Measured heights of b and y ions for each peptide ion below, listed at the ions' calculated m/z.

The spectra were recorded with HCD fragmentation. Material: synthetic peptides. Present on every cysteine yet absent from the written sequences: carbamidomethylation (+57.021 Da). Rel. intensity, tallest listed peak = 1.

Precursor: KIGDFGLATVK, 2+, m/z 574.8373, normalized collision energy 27
<peaks>
"147.113","0.158" <y1>
"242.186","0.108" <b2>
"246.181","0.085" <y2>
"299.208","0.013" <b3>
"347.229","0.072" <y3>
"368.224","0.008" <y7^2>
"401.727","0.015" <b8^2>
"414.235","0.127" <b4>
"418.266","0.059" <y4>
"452.250","0.028" <b9^2>
"510.790","0.019" <y10^2>
"531.350","0.020" <y5>
"561.303","0.030" <b5>
"588.372","0.081" <y6>
"618.325","0.012" <b6>
"731.409","0.042" <b7>
"735.440","0.244" <y7>
"802.446","0.087" <b8>
"850.467","0.056" <y8>
"903.493","0.133" <b9>
"907.488","1.000" <y9>
"1002.562","0.167" <b10>
"1020.572","0.561" <y10>
</peaks>

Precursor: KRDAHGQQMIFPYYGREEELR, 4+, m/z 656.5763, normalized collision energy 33
<peaks>
"175.119","0.169" <y1>
"273.648","0.005" <y4^2>
"285.203","0.011" <b2>
"288.203","0.241" <y2>
"304.667","0.114" <b5^2>
"333.178","0.076" <b6^2>
"389.201","0.019" <b10^3>
"397.207","0.164" <b7^2>
"400.230","0.038" <b3>
"417.246","0.029" <y3>
"437.882","0.033" <y10^3>
"438.224","0.025" <b11^3>
"444.730","0.018" <y7^2>
"461.236","0.222" <b8^2>
"471.267","0.016" <b4>
"526.262","0.027" <y8^2>
"526.756","0.150" <b9^2>
"546.288","0.025" <y4>
"583.298","0.086" <b10^2>
"607.794","0.040" <y9^2>
"608.326","0.107" <b5>
"650.325","0.009" <b16^3>
"656.320","0.845" <y10^2>
"656.833","1.000" <b11^2>
"665.348","0.037" <b6>
"675.331","0.021" <y5>
"705.359","0.009" <b12^2>
"718.346","0.012" <y17^3>
"729.854","0.300" <y11^2>
"742.025","0.008" <y18^3>
"779.367","0.014" <b19^3>
"780.367","0.008" <y19^3>
"786.396","0.235" <y12^2>
"786.891","0.191" <b13^2>
"793.406","0.030" <b7>
"851.917","0.179" <y13^2>
"888.453","0.009" <y7>
"915.946","0.103" <y14^2>
"921.465","0.029" <b8>
"1008.486","0.035" <y16^2>
</peaks>

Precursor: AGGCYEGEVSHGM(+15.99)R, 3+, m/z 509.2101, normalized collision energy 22
<peaks>
"129.066","0.133" <b2>
"186.087","0.059" <b3>
"258.621","0.019" <y4^2>
"302.137","0.022" <y5^2>
"346.118","0.128" <b4>
"351.671","0.048" <y6^2>
"379.176","0.031" <y3>
"416.193","0.014" <y7^2>
"444.703","0.283" <y8^2>
"516.235","0.028" <y4>
"574.227","0.010" <b11^2>
"590.756","1.000" <y10^2>
"603.267","0.045" <y5>
"638.224","0.030" <b6>
"670.772","0.237" <y11^2>
"699.282","0.635" <y12^2>
"702.335","0.019" <y6>
"727.793","0.564" <y13^2>
"824.288","0.019" <b8>
"888.399","0.014" <y8>
"923.356","0.004" <b9>
</peaks>

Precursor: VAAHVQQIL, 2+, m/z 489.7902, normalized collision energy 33
<peaks>
"132.102","0.301" <y1>
"171.113","0.060" <b2>
"245.186","0.124" <y2>
"303.672","0.108" <b6^2>
"367.701","0.108" <b7^2>
"379.209","0.269" <b4>
"478.277","0.273" <b5>
"606.336","0.514" <b6>
"734.394","1.000" <b7>
"737.430","0.024" <y6>
"847.478","0.091" <b8>
</peaks>

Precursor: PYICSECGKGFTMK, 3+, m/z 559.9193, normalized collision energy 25
<peaks>
"147.113","0.118" <y1>
"261.123","0.354" <b2>
"278.153","0.038" <y2>
"374.207","0.067" <b3>
"379.201","0.022" <y3>
"384.707","0.010" <y7^2>
"464.723","0.077" <y8^2>
"529.244","0.012" <y9^2>
"534.238","0.036" <b4>
"548.234","0.012" <b9^2>
"572.760","0.096" <y10^2>
"576.744","0.009" <b10^2>
"583.291","0.077" <y5>
"621.270","0.015" <b5>
"652.775","0.600" <y11^2>
"700.802","0.042" <b12^2>
"709.317","1.000" <y12^2>
"711.386","0.017" <y6>
"750.313","0.036" <b6>
"766.323","0.011" <b13^2>
"768.407","0.051" <y7>
"790.849","0.494" <y13^2>
"910.343","0.012" <b7>
"928.438","0.039" <y8>
"1057.480","0.014" <y9>
"1144.513","0.048" <y10>
"1304.543","0.025" <y11>
</peaks>

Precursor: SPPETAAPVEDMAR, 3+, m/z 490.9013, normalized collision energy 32
<peaks>
"175.119","0.261" <y1>
"185.092","0.141" <b2>
"189.102","0.025" <y3^2>
"246.156","0.070" <y2>
"282.145","0.032" <b3>
"377.197","0.287" <y3>
"409.197","0.605" <y7^2>
"411.187","0.020" <b4>
"444.716","0.026" <y8^2>
"492.223","0.355" <y4>
"583.272","0.055" <b6>
"621.266","1.000" <y5>
"654.309","0.270" <b7>
"720.334","0.444" <y6>
"817.387","0.320" <y7>
"850.430","0.015" <b9>
"888.424","0.037" <y8>
</peaks>

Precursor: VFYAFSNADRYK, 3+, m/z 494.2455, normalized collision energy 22
<peaks>
"147.113","0.004" <y1>
"233.642","0.002" <y3^2>
"247.144","0.136" <b2>
"310.176","0.003" <y2>
"383.696","0.003" <y6^2>
"410.207","0.012" <b3>
"427.212","0.010" <y7^2>
"466.277","0.012" <y3>
"481.245","0.005" <b4>
"500.746","0.071" <y8^2>
"536.265","0.140" <y9^2>
"581.304","0.005" <y4>
"617.796","1.000" <y10^2>
"628.313","0.001" <b5>
"652.341","0.006" <y5>
"691.330","0.288" <y11^2>
"766.384","0.008" <y6>
"853.416","0.017" <y7>
"1000.485","0.010" <y8>
"1071.522","0.005" <y9>
</peaks>

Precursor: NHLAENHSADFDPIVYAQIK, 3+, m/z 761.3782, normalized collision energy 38
<peaks>
"147.113","0.313" <y1>
"252.109","1.000" <b2>
"260.197","0.165" <y2>
"283.140","0.035" <b5^2>
"365.193","0.291" <b3>
"388.255","0.110" <y3>
"408.691","0.098" <b7^2>
"436.230","0.087" <b4>
"452.207","0.110" <b8^2>
"459.293","0.188" <y4>
"545.239","0.090" <b10^2>
"565.273","0.130" <b5>
"622.356","0.253" <y5>
"676.287","0.339" <b12^2>
"679.316","0.149" <b6>
"721.424","0.209" <y6>
"724.813","0.188" <b13^2>
"834.508","0.042" <y7>
"931.561","0.218" <y8>
"1351.566","0.083" <b12>
</peaks>

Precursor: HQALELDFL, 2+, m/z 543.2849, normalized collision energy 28
<peaks>
"132.102","0.171" <y1>
"225.627","0.002" <b4^2>
"266.125","0.115" <b2>
"279.170","0.290" <y2>
"290.148","0.016" <b5^2>
"337.162","0.053" <b3>
"346.690","0.031" <b6^2>
"394.197","0.013" <y3>
"404.203","0.022" <b7^2>
"450.246","0.126" <b4>
"507.281","0.005" <y4>
"579.289","0.338" <b5>
"692.373","0.145" <b6>
"807.400","1.000" <b7>
"954.468","0.197" <b8>
</peaks>

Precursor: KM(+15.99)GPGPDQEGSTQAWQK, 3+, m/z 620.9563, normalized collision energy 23
<peaks>
"147.113","0.234" <y1>
"275.171","0.216" <y2>
"276.138","0.108" <b2>
"292.647","0.007" <b6^2>
"330.677","0.033" <y5^2>
"333.159","0.058" <b3>
"350.160","0.138" <b7^2>
"381.201","0.133" <y6^2>
"414.189","0.373" <b8^2>
"424.717","0.070" <y7^2>
"430.212","0.020" <b4>
"453.227","0.096" <y8^2>
"461.251","0.250" <y3>
"478.711","0.854" <b9^2>
"487.233","0.168" <b5>
"507.221","0.312" <b10^2>
"517.749","0.101" <y9^2>
"532.288","0.331" <y4>
"550.737","0.176" <b11^2>
"581.778","0.152" <y10^2>
"601.261","0.121" <b12^2>
"660.346","0.283" <y5>
"665.291","0.155" <b13^2>
"687.818","0.059" <y12^2>
"699.313","0.291" <b7>
"700.809","0.225" <b14^2>
"716.329","0.032" <y13^2>
"761.394","0.336" <y6>
"764.855","0.053" <y14^2>
"793.366","0.193" <y15^2>
"793.849","0.284" <b15^2>
"827.372","0.173" <b8>
"848.426","0.292" <y7>
"857.878","0.216" <b16^2>
"866.883","0.009" <y16^2>
"905.448","1.000" <y8>
"956.414","0.151" <b9>
"1013.436","0.057" <b10>
"1034.490","0.300" <y9>
"1100.468","0.049" <b11>
"1162.549","0.010" <y10>
"1201.515","0.011" <b12>
"1400.611","0.008" <b14>
</peaks>

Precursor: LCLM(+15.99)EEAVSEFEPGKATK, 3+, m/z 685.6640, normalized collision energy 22
<peaks>
"147.113","0.023" <y1>
"248.160","0.018" <y2>
"274.122","0.424" <b2>
"301.187","0.051" <y6^2>
"319.198","0.022" <y3>
"365.708","0.008" <y7^2>
"387.206","0.065" <b3>
"439.243","0.041" <y8^2>
"503.764","0.023" <y9^2>
"534.241","0.031" <b4>
"547.280","0.090" <y10^2>
"596.814","0.025" <y11^2>
"601.367","0.229" <y6>
"632.333","0.037" <y12^2>
"663.284","0.043" <b5>
"696.854","0.050" <y13^2>
"730.409","0.060" <y7>
"761.375","0.125" <y14^2>
"792.327","0.027" <b6>
"834.893","0.301" <y15^2>
"863.364","0.089" <b7>
"877.478","0.088" <y8>
"891.435","1.000" <y16^2>
"904.416","0.006" <b16^2>
"954.940","0.018" <b17^2>
"962.432","0.064" <b8>
"971.450","0.193" <y17^2>
"1006.520","0.033" <y9>
"1049.464","0.012" <b9>
"1093.552","0.084" <y10>
"1178.507","0.023" <b10>
"1192.621","0.012" <y11>
"1263.658","0.010" <y12>
"1454.618","0.010" <b12>
</peaks>